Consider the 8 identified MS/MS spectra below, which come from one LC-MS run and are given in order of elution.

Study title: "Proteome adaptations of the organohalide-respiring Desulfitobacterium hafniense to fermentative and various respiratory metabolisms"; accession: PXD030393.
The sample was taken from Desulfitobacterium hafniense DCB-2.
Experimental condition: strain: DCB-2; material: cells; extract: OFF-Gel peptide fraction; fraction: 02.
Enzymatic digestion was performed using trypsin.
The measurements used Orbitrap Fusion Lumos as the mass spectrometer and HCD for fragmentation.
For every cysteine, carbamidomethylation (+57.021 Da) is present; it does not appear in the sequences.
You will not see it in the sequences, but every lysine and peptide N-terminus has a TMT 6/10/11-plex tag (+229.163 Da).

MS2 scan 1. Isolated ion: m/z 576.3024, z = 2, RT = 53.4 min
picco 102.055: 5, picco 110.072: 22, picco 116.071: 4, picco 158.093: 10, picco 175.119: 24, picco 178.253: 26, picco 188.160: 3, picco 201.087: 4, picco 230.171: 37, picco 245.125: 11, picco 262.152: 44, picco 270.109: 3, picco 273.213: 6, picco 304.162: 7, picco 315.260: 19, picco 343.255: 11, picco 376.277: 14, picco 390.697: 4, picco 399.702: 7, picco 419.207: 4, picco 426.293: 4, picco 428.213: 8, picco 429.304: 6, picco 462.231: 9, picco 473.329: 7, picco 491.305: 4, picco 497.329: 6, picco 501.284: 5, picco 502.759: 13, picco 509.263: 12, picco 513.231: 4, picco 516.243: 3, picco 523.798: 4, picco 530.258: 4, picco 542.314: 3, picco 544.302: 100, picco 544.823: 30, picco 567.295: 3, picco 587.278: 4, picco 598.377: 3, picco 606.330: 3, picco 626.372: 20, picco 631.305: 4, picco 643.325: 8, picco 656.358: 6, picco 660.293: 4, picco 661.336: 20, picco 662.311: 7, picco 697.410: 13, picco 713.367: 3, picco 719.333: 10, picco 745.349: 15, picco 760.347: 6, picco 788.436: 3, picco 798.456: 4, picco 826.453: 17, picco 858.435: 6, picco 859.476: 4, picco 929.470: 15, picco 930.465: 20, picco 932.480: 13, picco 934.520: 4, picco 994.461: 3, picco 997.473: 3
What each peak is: 544.302 [parent-CH4SO(2+)] | 262.152 [y2] | 230.171 [tag ion] | 175.119 [y1] | 626.372 [b4-CH4SO] | 315.260 [a1] | 826.453 [b6-CH4SO] | 745.349 [y7-CH4SO] | 697.410 [b5-CH4SO] | 245.125 [y2-NH3] | 343.255 [b1] | 158.093 [y1-NH3] | 462.231 [y4] | 662.311 [y6] | 497.329 [b3-CH4SO] | 102.055 [E immonium] | 426.293 [b2-CH4SO] | 567.295 [parent-H2O(2+)]
Likeliest peptide: LM(ox)AEAESR, probability 99%
Theoretical neutral mass: 1150.5855 Da
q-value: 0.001
Protein: Secreted protein (Dhaf_3465, B8FQ22)
Location: 66-73
Taxon: Desulfitobacterium hafniense
Order not shown by the fragments: A3-E4, A5-E6

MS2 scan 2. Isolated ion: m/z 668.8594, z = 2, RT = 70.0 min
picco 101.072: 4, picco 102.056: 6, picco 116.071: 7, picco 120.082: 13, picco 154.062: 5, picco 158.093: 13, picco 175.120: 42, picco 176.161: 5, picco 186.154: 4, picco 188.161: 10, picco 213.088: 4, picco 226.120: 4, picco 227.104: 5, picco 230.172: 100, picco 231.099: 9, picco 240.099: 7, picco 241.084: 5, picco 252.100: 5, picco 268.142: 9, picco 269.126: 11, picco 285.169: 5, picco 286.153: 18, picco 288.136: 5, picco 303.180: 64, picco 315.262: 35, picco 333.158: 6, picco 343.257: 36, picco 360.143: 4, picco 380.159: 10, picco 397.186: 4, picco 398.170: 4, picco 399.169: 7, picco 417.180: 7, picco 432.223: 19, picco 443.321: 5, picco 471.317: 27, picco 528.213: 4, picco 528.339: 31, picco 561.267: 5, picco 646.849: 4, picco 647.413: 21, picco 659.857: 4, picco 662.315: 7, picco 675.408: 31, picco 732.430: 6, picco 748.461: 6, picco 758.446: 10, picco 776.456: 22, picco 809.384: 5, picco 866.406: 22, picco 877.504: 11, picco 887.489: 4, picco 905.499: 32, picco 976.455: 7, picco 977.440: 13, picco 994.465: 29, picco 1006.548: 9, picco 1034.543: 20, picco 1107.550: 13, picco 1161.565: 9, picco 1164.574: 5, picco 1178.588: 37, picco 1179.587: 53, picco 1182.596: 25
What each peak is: 230.172 [tag ion] | 303.180 [y2] | 175.120 [y1] | 343.257 [b1] | 315.262 [a1] | 905.499 [b6] | 675.408 [b4] | 528.339 [b3] | 994.465 [y8] | 471.317 [b2] | 776.456 [b5] | 866.406 [y7] | 647.413 [a4] | 1034.543 [b7] | 432.223 [y3] | 286.153 [y2-NH3] | 977.440 [y8-NH3] | 158.093 [y1-NH3] | 120.082 [F immonium] | 877.504 [a6] | 758.446 [b5-H2O] | 1006.548 [a7] | 231.099 [int TE] | 662.315 [y5] | 976.455 [y8-H2O] | 102.056 [E immonium] | 748.461 [a5] | 333.158 [int QGF] | 561.267 [y4] | 809.384 [y6] | 443.321 [a2] | 285.169 [y2-H2O] | 213.088 [int TE-H2O] | 360.143 [int TEE] | 101.072 [Q immonium] | 887.489 [b6-H2O] | 659.857 [parent-H2O(2+)]
Likeliest peptide: IQGFTEEQR, probability 99%
Theoretical neutral mass: 1335.6986 Da
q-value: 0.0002
Protein: DegT/DnrJ/EryC1/StrS aminotransferase (Dhaf_1037, B8FZM3)
Location: 304-312
Taxon: Desulfitobacterium hafniense
Order not shown by the fragments: none

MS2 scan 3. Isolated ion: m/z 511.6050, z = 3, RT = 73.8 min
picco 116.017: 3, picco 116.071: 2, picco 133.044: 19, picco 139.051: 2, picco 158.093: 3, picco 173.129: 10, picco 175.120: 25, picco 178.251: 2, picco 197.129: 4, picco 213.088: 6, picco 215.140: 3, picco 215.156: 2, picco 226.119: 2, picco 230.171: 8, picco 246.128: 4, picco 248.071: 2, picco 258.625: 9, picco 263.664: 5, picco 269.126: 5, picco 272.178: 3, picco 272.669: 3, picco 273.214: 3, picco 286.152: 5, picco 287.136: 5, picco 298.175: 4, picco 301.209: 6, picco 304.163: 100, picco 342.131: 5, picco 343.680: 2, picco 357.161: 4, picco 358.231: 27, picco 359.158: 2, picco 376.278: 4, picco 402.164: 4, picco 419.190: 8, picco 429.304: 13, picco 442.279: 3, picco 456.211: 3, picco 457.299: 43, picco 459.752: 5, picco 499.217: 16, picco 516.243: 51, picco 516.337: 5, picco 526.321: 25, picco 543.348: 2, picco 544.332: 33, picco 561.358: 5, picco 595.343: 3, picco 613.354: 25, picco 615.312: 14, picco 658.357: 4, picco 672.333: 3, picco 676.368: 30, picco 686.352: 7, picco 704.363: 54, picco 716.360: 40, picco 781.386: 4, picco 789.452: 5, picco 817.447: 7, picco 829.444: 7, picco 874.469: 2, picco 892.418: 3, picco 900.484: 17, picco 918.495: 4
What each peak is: 304.163 [y2] | 704.363 [b5] | 516.243 [y4] | 457.299 [b3] | 716.360 [y6] | 544.332 [b4] | 676.368 [a5] | 358.231 [b2] | 526.321 [b4-H2O] | 175.120 [y1] | 133.044 [C(cam) immonium] | 900.484 [b7-H2O] | 499.217 [y4-NH3] | 615.312 [y5] | 429.304 [a3] | 258.625 [y4(2+)] | 419.190 [y3] | 230.171 [tag ion] | 829.444 [y7] | 817.447 [b6] | 686.352 [b5-H2O] | 213.088 [int PD] | 301.209 [b1] | 287.136 [y2-NH3] | 516.337 [a4] | 789.452 [a6] | 286.152 [y2-H2O] | 342.131 [int PDE] | 298.175 [int TVP] | 918.495 [b7] | 402.164 [y3-NH3] | 197.129 [int VP] | 158.093 [y1-NH3] | 215.140 [int IT] | 273.214 [a1] | 248.071 [int SC]
Likeliest peptide: AGVSCITVPDER, probability 99%
Theoretical neutral mass: 1531.7867 Da
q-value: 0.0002
Protein: D-amino-acid transaminase (Dhaf_4429, B8FVN2)
Location: 132-143
Taxon: Desulfitobacterium hafniense
Order not shown by the fragments: none

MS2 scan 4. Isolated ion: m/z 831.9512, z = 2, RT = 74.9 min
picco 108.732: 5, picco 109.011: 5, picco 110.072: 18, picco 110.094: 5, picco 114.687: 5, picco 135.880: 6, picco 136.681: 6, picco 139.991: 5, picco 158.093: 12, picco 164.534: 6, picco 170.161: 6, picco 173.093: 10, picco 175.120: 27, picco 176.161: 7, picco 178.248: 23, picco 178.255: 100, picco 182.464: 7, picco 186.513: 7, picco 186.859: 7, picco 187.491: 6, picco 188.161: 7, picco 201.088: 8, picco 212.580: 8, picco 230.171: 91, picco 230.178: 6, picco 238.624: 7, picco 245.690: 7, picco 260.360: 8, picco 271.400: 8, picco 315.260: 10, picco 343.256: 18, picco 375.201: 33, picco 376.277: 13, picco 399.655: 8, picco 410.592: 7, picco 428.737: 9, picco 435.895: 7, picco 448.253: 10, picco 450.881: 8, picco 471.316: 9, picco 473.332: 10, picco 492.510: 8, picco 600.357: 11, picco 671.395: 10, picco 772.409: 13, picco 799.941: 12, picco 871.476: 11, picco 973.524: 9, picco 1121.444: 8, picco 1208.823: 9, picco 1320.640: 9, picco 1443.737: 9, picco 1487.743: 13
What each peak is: 230.171 [tag ion] | 175.120 [y1] | 343.256 [b1] | 158.093 [y1-NH3] | 600.357 [b3] | 671.395 [b4] | 315.260 [a1] | 448.253 [y4] | 471.316 [b2] | 1320.640 [y12] | 973.524 [b7]
Likeliest peptide: LQEASNTIETATR, probability 99%
Theoretical neutral mass: 1661.8787 Da
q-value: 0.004
Protein: Recombinase RmuC (Dhaf_3231, B8G1J7)
Location: 407-419
Taxon: Desulfitobacterium hafniense
Order not shown by the fragments: S5-T7, I8-E9, T10-T12

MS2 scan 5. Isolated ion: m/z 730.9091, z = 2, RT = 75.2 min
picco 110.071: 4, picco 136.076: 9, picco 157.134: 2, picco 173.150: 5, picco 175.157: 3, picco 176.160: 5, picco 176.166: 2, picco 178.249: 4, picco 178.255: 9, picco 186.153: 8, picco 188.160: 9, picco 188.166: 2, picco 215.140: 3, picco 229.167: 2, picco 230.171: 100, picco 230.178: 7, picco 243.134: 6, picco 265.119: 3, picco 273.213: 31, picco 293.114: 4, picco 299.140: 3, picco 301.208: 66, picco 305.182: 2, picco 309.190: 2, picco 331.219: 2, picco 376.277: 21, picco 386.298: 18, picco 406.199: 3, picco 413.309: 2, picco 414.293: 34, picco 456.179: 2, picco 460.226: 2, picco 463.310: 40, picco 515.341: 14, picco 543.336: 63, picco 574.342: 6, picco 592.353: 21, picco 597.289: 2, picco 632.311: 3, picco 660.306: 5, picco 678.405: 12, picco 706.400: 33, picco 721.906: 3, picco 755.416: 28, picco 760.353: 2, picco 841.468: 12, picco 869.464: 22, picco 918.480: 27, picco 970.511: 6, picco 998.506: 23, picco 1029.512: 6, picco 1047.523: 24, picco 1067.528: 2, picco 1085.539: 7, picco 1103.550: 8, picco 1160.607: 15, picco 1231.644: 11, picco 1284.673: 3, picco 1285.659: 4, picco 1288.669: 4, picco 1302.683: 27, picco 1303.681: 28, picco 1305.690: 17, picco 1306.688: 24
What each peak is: 230.171 [tag ion] | 301.208 [b1] | 543.336 [b3] | 463.310 [y2] | 414.293 [b2] | 706.400 [b4] | 273.213 [a1] | 755.416 [y4] | 918.480 [y5] | 1047.523 [y6] | 998.506 [b6] | 869.464 [b5] | 592.353 [y3] | 376.277 [y1] | 386.298 [a2] | 1160.607 [y7] | 515.341 [a3] | 841.468 [a5] | 678.405 [a4] | 136.076 [Y immonium] | 1085.539 [b7] | 1029.512 [y6-H2O] | 574.342 [y3-H2O] | 243.134 [int IE] | 970.511 [a6] | 293.114 [int EY] | 265.119 [int EY-CO] | 721.906 [parent-H2O(2+)] | 406.199 [int IEY] | 215.140 [int IE-CO] | 456.179 [int EYY] | 1067.528 [b7-H2O]
Likeliest peptide: AIEYYESK, probability 99%
Theoretical neutral mass: 1459.7964 Da
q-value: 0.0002
Protein: Transcriptional regulator, MerR family (Dhaf_2524, B8FUD7)
Location: 16-23
Taxon: Desulfitobacterium hafniense
Order not shown by the fragments: none

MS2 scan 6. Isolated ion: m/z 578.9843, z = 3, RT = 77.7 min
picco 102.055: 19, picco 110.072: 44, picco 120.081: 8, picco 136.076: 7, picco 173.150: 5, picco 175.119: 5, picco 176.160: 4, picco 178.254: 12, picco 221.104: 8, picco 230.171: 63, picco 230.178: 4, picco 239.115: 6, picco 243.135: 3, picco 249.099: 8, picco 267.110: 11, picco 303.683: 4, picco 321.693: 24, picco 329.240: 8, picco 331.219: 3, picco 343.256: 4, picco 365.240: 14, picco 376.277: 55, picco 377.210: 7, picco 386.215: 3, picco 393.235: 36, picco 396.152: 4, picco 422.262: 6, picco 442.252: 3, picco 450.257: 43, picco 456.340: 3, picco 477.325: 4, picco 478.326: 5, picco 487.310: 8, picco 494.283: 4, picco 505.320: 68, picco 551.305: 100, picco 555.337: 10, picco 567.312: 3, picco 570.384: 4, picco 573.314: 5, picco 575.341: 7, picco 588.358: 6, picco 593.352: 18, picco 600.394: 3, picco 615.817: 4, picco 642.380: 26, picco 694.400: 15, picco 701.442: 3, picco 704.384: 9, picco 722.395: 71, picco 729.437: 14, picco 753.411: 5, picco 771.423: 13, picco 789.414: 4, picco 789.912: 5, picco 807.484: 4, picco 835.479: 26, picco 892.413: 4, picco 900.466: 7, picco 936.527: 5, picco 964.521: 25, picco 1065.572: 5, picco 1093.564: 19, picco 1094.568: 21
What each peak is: 722.395 [b4] | 505.320 [y2] | 230.171 [tag ion] | 376.277 [y1] | 110.072 [H immonium] | 393.235 [b1] | 835.479 [b5] | 642.380 [y3] | 964.521 [b6] | 321.693 [y3(2+)] | 1094.568 [b7 M+1] | 1093.564 [b7] | 102.055 [E immonium] | 593.352 [b3] | 694.400 [a4] | 365.240 [a1] | 771.423 [y4] | 267.110 [int EH] | 704.384 [b4-H2O] | 249.099 [int EH-H2O] | 487.310 [y2-H2O] | 900.466 [y5] | 575.341 [b3-H2O] | 136.076 [Y immonium] | 377.210 [y4-H2O(2+)] | 239.115 [int EH-CO] | 573.314 [parent-NH3(3+)] | 1065.572 [a7] | 936.527 [a6] | 478.326 [a2] | 753.411 [y4-H2O] | 807.484 [a5] | 396.152 [int EEH] | 615.817 [b8(2+)] | 243.135 [int EL] | 386.215 [y4(2+)]
Likeliest peptide: YLSELEEHEK, probability 99%
Theoretical neutral mass: 1733.9242 Da
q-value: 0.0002
Protein: histidine kinase (Dhaf_1231, B8G173)
Location: 304-313
Taxon: Desulfitobacterium hafniense
Order not shown by the fragments: L2-S3

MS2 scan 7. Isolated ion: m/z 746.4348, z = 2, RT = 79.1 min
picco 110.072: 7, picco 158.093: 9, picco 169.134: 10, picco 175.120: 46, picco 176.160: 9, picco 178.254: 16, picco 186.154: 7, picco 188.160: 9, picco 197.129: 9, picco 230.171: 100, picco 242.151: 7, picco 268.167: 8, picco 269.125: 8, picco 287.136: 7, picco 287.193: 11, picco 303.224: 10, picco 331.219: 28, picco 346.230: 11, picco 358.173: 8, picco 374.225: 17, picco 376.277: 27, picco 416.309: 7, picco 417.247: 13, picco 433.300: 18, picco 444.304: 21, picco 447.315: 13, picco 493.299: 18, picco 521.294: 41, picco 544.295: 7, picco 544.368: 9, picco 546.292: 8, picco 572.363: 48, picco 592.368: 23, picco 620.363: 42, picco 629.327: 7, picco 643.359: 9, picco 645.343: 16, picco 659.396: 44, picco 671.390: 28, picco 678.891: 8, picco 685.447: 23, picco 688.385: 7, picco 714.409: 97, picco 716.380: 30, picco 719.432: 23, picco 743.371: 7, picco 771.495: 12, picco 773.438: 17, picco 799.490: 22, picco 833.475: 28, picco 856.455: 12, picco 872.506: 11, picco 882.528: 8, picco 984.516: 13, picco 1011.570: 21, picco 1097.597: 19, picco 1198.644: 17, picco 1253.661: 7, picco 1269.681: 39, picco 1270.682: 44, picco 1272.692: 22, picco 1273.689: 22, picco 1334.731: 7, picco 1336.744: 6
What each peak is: 230.171 [tag ion] | 659.396 [y4] | 620.363 [b4] | 521.294 [b3] | 833.475 [b6] | 376.277 [y1] | 719.432 [b5] | 592.368 [a4] | 493.299 [a3] | 433.300 [y2] | 773.438 [y5] | 374.225 [b2] | 346.230 [a2] | 872.506 [y6] | 287.193 [b1]
Likeliest peptide: GSFVVNPEGK, probability 99%
Theoretical neutral mass: 1490.8499 Da
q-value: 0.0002
Protein: Alkyl hydroperoxide reductase C (Dhaf_0476, B8FTZ4)
Location: 121-130
Taxon: Desulfitobacterium hafniense
Order not shown by the fragments: P7-E8

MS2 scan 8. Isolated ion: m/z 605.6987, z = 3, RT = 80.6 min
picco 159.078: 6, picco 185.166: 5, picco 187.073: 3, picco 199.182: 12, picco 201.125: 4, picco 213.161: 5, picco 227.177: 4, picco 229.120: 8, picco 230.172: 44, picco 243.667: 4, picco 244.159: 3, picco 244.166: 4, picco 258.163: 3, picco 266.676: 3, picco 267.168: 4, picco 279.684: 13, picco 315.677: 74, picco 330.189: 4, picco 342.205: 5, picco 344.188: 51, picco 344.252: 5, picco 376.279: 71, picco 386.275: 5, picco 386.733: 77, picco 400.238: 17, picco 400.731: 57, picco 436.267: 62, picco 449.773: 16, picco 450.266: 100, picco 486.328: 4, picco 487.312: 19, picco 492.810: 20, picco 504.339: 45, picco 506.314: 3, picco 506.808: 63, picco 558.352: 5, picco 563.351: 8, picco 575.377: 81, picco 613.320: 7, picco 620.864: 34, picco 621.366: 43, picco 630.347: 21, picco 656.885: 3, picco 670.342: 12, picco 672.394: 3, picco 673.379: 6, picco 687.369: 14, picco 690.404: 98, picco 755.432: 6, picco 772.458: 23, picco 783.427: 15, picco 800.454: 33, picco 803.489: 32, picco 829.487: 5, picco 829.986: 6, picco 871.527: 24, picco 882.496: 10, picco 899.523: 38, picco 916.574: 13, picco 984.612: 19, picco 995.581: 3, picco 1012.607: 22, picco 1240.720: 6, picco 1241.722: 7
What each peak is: 450.266 [b6(2+)] | 690.404 [y4] | 575.377 [y3] | 315.677 [b3(2+)] | 376.279 [y1] | 506.808 [b7(2+)] | 400.731 [b5(2+)] | 344.188 [b4(2+)] | 504.339 [y2] | 230.172 [tag ion] | 621.366 [b9(2+) M+1] | 899.523 [b6] | 620.864 [b9(2+)] | 800.454 [b5] | 803.489 [y5] | 871.527 [a6] | 772.458 [a5] | 1012.607 [b7] | 630.347 [b3] | 984.612 [a7] | 487.312 [y2-NH3] | 783.427 [b5-NH3] | 687.369 [b4] | 916.574 [y6] | 670.342 [b4-NH3] | 199.182 [int LI-CO] | 882.496 [b6-NH3] | 229.120 [int ID] | 563.351 [b8(2+)] | 1241.722 [b9 M+1] | 613.320 [b3-NH3] | 159.078 [int DA-CO] | 1240.720 [b9] | 673.379 [y4-NH3] | 185.166 [int IV-CO] | 558.352 [y3-NH3] | 342.205 [int LID] | 386.275 [b1] | 213.161 [int IV] | 486.328 [y2-H2O] | 201.125 [int ID-CO] | 227.177 [int LI] | 672.394 [y4-H2O] | 258.163 [b2(2+)] | 995.581 [b7-NH3] | 244.159 [y2-NH3(2+)] | 187.073 [int DA]
Likeliest peptide: REDGIVLIDAQK, probability 99%
Theoretical neutral mass: 1814.0667 Da
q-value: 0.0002
Protein: 4Fe-4S ferredoxin iron-sulfur binding domain protein (Dhaf_1510, B8FP37)
Location: 78-89
Taxon: Desulfitobacterium hafniense
Order not shown by the fragments: none